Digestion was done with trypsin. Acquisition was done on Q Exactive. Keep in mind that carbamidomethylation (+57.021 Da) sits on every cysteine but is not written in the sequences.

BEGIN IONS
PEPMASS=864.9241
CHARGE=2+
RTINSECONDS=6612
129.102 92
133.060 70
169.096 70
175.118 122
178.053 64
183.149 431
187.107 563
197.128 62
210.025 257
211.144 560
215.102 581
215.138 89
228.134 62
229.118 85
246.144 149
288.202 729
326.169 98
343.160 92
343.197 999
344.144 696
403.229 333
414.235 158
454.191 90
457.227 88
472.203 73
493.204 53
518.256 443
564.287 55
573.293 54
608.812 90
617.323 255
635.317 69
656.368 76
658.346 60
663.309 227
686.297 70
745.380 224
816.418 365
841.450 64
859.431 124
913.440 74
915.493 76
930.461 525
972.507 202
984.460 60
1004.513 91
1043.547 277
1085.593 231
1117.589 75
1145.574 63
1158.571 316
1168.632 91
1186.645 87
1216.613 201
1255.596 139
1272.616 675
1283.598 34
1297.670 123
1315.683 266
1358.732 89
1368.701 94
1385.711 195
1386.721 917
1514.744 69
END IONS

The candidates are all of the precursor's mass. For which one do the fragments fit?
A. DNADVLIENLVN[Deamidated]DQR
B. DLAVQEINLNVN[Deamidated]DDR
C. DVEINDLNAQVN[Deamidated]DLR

Final answer: C, DVEINDLNAQVN[Deamidated]DLR. Count the b and y ions that match: 4 for A, 2 for B and 18 for C.

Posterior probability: 0.99
Fragment ions:
  175.118 y1
  187.107 a2
  215.102 b2
  228.134 internal IN
  229.118 internal VE
  288.202 y2
  343.160 internal IND
  344.144 b3
  403.229 y3
  457.227 b4
  472.203 internal EIND
  518.256 y4
  617.323 y5
  686.297 b6
  745.380 y6
  816.418 y7
  930.461 y8
  984.460 b9
  1043.547 y9
  1158.571 y10
  1255.596 y11-NH3
  1272.616 y11
  1385.711 y12
  1514.744 y13